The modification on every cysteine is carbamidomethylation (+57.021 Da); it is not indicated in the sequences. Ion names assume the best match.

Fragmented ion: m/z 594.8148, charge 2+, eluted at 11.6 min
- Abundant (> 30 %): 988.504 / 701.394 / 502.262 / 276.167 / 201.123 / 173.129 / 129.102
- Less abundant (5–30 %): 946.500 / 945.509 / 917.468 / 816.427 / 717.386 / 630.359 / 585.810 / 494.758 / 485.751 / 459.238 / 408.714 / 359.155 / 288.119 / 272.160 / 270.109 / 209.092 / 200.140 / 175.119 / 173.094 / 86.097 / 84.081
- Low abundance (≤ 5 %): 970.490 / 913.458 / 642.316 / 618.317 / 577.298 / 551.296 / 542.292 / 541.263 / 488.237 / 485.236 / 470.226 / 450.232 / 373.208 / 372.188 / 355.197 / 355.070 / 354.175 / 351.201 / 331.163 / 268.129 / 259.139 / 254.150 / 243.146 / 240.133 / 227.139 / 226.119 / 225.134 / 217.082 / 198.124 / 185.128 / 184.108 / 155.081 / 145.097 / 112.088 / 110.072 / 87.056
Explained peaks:
imm K-NH3: 84.081
imm L/I: 86.097
imm R-NH3: 112.088
internal-AT-CO: 145.097
internal-AT-H2O: 155.081
internal-AT: 173.094
a2: 173.129
y1: 175.119
internal-LA: 185.128
internal-AK: 200.140
b2: 201.123
internal-TD: 217.082
b3-H2O: 254.150
y2-NH3: 259.139
internal-ATD-H2O: 270.109
b3: 272.160
y2: 276.167
internal-ATD: 288.119
y6^2: 351.201
b4-H2O: 355.197
internal-ATDA: 359.155
b4: 373.208
y7^2: 408.714
y8-H2O^2: 450.232
y8^2: 459.238
b5-H2O: 470.226
y4-NH3: 485.236
y9-H2O^2: 485.751
b5: 488.237
y9^2: 494.758
y4: 502.262
b6-H2O: 541.263
y10-H2O^2: 542.292
y10^2: 551.296
precursor-H2O^2: 585.810
y5: 630.359
y6: 701.394
y7: 816.427
b9: 913.458
y8: 917.468
y9-H2O: 970.490
y9: 988.504
Call: SLATDAKPETR
Chance of being right: 0.99
Precursor error: +0.4 ppm
Matched intensity: 87%
Backbone bonds with an ion: 9 of 10
Measured neutral mass: 1187.615 Da

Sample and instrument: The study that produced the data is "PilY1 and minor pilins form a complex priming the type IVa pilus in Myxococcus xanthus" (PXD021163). Organism(s): Myxococcus xanthus DK 1622. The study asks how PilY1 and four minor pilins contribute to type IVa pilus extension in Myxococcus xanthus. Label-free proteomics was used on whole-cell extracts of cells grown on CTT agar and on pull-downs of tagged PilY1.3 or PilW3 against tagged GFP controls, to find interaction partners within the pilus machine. Sample details: strain: DK1622 derivative. The proteins were cleaved with trypsin. Which instrument? Q Exactive.